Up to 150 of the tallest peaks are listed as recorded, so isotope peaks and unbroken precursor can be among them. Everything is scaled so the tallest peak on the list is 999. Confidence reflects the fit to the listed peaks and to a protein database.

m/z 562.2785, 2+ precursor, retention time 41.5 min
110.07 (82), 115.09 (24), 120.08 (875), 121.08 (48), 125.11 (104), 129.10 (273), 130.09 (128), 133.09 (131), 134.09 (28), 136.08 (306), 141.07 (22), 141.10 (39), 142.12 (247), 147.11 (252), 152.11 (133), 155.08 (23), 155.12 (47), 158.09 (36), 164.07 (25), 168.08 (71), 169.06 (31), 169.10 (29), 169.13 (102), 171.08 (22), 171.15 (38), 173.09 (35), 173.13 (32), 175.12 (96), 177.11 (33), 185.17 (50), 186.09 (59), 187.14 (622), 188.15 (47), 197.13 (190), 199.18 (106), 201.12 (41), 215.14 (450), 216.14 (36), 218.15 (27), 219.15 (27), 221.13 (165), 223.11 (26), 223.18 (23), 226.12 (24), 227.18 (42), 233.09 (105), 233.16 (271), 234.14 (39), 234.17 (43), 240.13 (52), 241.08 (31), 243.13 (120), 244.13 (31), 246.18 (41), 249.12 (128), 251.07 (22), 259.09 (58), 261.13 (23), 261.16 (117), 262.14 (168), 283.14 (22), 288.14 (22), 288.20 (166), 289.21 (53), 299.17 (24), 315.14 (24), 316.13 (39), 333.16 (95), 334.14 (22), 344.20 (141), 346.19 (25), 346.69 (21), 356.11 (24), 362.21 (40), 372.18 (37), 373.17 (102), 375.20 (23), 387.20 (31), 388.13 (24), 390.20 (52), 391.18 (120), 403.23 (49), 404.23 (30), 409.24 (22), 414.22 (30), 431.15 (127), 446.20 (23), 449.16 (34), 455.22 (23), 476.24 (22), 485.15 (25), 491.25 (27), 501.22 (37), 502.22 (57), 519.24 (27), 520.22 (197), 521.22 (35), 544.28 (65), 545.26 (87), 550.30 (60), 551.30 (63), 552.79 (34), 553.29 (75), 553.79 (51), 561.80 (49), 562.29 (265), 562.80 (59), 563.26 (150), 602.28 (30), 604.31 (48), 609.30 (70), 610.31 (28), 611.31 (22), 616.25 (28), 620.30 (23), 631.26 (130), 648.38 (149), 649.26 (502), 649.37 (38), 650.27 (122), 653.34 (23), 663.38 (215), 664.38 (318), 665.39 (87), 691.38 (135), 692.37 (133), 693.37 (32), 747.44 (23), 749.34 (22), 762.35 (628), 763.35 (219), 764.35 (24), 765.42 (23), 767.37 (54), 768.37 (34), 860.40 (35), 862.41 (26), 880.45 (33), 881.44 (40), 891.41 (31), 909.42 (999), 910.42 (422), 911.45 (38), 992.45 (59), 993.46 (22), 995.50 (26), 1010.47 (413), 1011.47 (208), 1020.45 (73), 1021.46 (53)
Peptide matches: {"LTFLEEEDK": "high"}
Modifications: none
Chemical formula: C50H78N10O19
Calculated mass: 1122.5445 Da
Backbone bonds with an ion: 8 of 8
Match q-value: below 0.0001
Precursor neutral mass: 1122.542 Da
Peak identities:
  147.11 y1
  262.14 y2
  391.18 y3
  520.22 y4
  649.26 y5
  762.35 y6
  909.42 y7
  455.22 y7^2
  1010.47 y8
  215.14 b2
  362.21 b3
  129.10 y1-18
  130.09 y1-17
  244.13 y2-18
  373.17 y3-18
  502.22 y4-18
  631.26 y5-18
  316.13 y5-18^2
  891.41 y7-18
  446.20 y7-18^2
  992.45 y8-18
  197.13 b2-18
  344.20 b3-18
  187.14 a2
  221.13 int TF-28
  233.16 int FL-28
  241.08 int EE-18
  243.13 int LE
  249.12 int TF
  259.09 int EE
  261.16 int FL
  388.13 int EEE
  390.20 int FLE
  519.24 int FLEE
  120.08 Imm-F
  121.08 Imm-F M+1
  188.15 a2 M+1
  216.14 b2 M+1
  234.17 int FL-28 M+1
  521.22 y4 M+1
  650.27 y5 M+1
  763.35 y6 M+1
  764.35 y6 M+2
  910.42 y7 M+1
  993.46 y8-18 M+1
  1011.47 y8 M+1

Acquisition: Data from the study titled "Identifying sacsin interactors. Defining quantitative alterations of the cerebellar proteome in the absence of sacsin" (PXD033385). The study's record names Homo sapiens and Mus musculus. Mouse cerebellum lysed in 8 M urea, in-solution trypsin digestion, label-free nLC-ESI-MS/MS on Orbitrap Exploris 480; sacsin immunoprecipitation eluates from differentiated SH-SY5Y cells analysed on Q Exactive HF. Conditions of this sample: strain: C57BL/6; material: cerebellum; genotype: Sacs knockout; extract: whole tissue lysate (8 M urea); method: Orbitrap Exploris 480. Proteins were cut into peptides with trypsin. Fragmentation type: HCD.